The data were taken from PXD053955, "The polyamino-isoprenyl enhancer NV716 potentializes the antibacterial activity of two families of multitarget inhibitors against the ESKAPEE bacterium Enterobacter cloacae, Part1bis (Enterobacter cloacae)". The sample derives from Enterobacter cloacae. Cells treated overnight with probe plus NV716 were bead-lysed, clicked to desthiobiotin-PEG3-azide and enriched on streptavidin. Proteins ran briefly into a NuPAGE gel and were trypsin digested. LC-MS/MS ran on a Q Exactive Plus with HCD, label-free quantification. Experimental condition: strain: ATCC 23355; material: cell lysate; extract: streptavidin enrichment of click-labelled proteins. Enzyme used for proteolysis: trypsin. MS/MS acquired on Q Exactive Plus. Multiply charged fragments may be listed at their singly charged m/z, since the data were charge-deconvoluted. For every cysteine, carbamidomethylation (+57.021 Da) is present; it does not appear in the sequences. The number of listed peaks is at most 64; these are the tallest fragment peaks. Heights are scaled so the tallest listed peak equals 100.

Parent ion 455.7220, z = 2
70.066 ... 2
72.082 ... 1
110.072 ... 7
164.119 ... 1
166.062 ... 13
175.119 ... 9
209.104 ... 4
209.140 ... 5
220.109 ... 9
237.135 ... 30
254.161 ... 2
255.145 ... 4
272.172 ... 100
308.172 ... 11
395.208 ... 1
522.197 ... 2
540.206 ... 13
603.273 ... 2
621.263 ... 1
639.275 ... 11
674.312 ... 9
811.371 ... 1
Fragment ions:
m/z 70.066: immonium P
m/z 72.082: immonium V
m/z 110.072: immonium H
m/z 175.119: y1
m/z 209.104: internal HA
m/z 209.140: a2
m/z 237.135: b2
m/z 254.161: y2-H2O
m/z 255.145: y2-NH3
m/z 272.172: y2
m/z 308.172: b3
m/z 395.208: b4
m/z 603.273: y5
m/z 621.263: b6-H2O
m/z 639.275: b6
m/z 674.312: y6
m/z 811.371: y7
First choice: VHASEDPR
Match confidence: 99%
Mods: none | Chemical formula: C37H59N13O14 | Theoretical neutral mass: 909.4304 Da | Bond coverage: 6 of 7 | Taxon: Enterobacter cloacae | Precursor neutral mass: 909.429 Da | Stretches of unproven order: E5-D6